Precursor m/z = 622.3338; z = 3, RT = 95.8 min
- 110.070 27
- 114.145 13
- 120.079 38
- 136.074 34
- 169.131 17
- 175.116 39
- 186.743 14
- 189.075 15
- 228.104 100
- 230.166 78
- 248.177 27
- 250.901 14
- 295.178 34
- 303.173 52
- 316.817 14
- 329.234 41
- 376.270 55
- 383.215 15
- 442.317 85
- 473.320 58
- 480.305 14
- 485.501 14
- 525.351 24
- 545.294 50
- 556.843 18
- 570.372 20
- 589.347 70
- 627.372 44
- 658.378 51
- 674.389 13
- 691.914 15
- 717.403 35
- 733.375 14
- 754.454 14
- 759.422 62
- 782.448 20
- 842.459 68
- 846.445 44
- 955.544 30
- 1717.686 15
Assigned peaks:
175.116 y1
303.173 y2
545.294 y4
658.378 y5
759.422 y6
329.234 b1
442.317 b2
589.347 b3
717.403 b4
846.445 b5
842.459 y7-CH4SO
955.544 y8-CH4SO
525.351 b3-CH4SO
782.448 b5-CH4SO
230.166 tag ion
Candidates, best first: {"(+229.16)-VLM(+15.99)QELM(+15.99)TLIEQR": 0.99}
Modified residues: a TMT 6/10/11-plex tag on the N-terminus, oxidation on M3 and oxidation on M7 | Chemical formula: C77[13C]4H142N19[15N]O25S2 | Calculated mass: 1864.0001 Da | Intensity explained: 53% | Backbone bonds with an ion: 10 of 12 | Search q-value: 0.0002 | Source protein: MICAL-like protein 1 (Micall1, Q8BGT6) | Observed mass: 1863.980 Da | Stretches of unproven order: L6-M7, I10-E11

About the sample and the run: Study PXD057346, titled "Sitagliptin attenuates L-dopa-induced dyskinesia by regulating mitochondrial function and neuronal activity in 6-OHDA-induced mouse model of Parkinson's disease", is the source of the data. The biological source of the sample is Mus musculus. Sample conditions: run type: fraction series; material: striatum; mixed conditions: vehicle + L-dopa and sitagliptin + L-dopa; fraction: fraction 03. Proteins were cut into peptides with trypsin. The peptide ions were fragmented by HCD; the mass spectrometer was Orbitrap Exploris 240.